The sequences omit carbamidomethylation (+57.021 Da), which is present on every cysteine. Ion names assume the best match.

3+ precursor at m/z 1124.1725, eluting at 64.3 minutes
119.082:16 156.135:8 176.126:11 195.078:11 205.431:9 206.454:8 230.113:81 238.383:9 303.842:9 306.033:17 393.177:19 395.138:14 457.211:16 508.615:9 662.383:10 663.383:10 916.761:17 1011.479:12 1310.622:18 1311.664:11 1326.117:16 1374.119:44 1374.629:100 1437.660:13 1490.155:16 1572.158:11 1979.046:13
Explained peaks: 662.383: y6 | 1310.622: y13 | 1374.119: y25++ | 230.113: b2 | 393.177: b3 | 395.138: int YAC | 457.211: int PPFD | 1374.629: y25++ M+1
Candidates:
1. TQYACPPFDLTECSFKDGAGNSFDLSSLSR: 0.60
Observed mass: 3369.496 Da

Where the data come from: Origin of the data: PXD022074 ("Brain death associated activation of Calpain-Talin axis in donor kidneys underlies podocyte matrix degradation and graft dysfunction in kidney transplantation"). The sample was sourced from Homo sapiens. Digestion was done with trypsin. Instrument: Q Exactive HF.